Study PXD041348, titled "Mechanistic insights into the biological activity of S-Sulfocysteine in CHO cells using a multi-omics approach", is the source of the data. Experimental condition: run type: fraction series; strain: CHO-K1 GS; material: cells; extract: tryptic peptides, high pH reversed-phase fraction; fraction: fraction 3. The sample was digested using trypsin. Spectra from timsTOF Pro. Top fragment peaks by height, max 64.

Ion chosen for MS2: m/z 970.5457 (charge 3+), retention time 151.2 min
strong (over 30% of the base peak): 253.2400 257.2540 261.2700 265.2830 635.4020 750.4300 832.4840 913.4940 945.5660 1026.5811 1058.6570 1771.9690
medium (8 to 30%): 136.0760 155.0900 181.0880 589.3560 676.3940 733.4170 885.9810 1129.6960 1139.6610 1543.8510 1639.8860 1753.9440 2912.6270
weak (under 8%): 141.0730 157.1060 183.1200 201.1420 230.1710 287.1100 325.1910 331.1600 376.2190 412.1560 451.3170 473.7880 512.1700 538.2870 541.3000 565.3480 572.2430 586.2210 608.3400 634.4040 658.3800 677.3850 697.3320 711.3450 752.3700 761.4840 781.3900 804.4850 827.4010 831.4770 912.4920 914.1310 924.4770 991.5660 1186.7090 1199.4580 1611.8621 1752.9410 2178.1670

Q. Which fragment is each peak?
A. 635.4020 = y3, 832.4840 = b6, 750.4300 = y4, 945.5660 = b7, 1026.5811 = y6, 1058.6570 = b8, 913.4940 = y5, 1753.9440 = b16-NH3, 1129.6960 = b9, 136.0760 = immonium Y, 1543.8510 = b14, 733.4170 = b5, 676.3940 = b4, 1139.6610 = y7, 1639.8860 = b15-H2O, 589.3560 = b3, 1186.7090 = b10, 658.3800 = b4-H2O, 1752.9410 = b16-H2O, 804.4850 = a6, 451.3170 = y1

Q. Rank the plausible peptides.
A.
- [TMTpro]-GNISGVLIAGGENGNIILYDPSK[TMTpro] (firm, 99%)

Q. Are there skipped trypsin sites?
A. None.

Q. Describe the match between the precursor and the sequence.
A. By calculation the m/z is 970.5458, which means an error of -0.1 ppm.

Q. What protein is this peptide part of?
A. Protein transport protein Sec31A (Sec31a, A0A9J7KCA8), residues 83 to 105; number of other genes with the same peptide: 1.

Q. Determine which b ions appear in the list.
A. b3, b4, b5, b6, b7, b8, b9, b10 and b14.